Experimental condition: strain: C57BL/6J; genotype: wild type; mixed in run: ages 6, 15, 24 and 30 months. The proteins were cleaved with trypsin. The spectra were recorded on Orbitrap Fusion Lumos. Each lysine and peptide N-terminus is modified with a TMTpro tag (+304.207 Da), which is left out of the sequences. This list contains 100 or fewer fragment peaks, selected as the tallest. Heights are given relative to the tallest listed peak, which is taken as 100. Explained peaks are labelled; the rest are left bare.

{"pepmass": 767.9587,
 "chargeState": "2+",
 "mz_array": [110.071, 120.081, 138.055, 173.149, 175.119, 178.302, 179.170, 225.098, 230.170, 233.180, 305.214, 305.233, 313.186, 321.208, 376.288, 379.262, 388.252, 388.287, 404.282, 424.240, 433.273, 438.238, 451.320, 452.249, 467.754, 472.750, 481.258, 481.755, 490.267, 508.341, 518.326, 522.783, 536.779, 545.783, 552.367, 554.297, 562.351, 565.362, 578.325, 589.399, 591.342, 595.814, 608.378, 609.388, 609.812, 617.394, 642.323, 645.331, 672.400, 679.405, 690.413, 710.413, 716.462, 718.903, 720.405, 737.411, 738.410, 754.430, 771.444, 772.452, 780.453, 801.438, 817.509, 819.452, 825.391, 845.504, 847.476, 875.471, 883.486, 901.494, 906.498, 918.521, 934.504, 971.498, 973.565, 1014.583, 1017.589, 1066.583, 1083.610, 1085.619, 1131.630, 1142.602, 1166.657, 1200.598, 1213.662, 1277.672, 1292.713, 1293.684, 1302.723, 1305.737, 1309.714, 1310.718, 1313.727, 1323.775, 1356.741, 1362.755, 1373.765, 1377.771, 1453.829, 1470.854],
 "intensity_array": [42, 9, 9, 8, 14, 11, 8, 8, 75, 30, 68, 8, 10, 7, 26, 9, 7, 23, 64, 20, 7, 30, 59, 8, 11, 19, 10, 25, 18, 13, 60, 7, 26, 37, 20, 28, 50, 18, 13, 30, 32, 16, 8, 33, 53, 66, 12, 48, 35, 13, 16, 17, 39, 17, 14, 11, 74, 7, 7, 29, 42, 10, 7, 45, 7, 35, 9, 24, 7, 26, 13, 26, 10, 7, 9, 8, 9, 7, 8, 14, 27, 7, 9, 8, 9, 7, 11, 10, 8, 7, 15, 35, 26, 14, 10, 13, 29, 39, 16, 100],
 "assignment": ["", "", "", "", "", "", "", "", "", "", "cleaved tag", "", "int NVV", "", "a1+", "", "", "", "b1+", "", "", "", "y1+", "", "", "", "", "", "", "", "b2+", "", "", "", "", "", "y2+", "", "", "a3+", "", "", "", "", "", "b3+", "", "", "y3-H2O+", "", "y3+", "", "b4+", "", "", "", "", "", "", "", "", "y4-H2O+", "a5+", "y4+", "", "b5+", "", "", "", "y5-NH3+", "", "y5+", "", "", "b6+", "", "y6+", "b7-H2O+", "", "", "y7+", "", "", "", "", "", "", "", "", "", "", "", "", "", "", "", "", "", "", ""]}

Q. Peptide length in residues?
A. The peptide is 8 residues long.

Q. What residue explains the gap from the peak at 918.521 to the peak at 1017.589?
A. For a gap of 99.068, the match is valine (V), with residue mass 99.068.

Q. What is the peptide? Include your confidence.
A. VNVVEQE(-18.01)K - highly likely